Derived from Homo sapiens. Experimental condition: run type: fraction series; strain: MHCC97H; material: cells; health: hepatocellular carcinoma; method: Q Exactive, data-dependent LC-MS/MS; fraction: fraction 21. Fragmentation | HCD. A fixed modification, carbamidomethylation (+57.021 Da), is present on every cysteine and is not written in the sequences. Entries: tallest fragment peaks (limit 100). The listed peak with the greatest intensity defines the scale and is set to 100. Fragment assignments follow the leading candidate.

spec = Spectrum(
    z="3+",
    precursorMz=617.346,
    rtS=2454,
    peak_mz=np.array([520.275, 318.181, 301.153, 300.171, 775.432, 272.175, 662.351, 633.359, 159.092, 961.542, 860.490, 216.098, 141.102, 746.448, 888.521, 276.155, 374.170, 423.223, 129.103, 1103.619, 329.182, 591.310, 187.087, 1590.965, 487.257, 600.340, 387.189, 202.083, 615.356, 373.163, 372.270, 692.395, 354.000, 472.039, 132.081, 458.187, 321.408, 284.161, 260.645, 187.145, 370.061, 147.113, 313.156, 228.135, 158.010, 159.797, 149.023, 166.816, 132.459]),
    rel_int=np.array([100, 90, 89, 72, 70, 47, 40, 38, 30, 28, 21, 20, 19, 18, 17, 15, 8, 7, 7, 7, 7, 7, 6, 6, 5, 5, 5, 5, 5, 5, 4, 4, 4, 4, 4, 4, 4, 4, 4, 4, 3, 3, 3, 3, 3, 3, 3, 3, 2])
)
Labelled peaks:
- y1, 147.11
- y2, 276.16
- y3, 423.22
- y4, 520.28
- y4^2+, 260.65
- y5, 633.36
- y6, 746.45
- y7, 860.49
- y8, 961.54
- b5, 591.31
- b6, 662.35
- b7, 775.43
- b8, 888.52
- b10, 1103.62
- y1-H2O, 129.10
- y5-H2O, 615.36
- b11-NH3^2+, 600.34
- int. TN, 216.10
- int. NI, 228.14
- int. ITN, 329.18
- int. PFE, 374.17
- int. SLDA, 387.19
- int. LPFE, 487.26
Candidate: KFSLDALITNILPFEK selected as M+1 - very likely
Mods: none | Explained intensity: 51% | From protein: Alcohol dehydrogenase 1C (ADH1C, P00326) | Residues: 340-355 | Precursor neutral mass: 1849.016 Da (M+1 peak) | Stretches of unproven order: K1-D5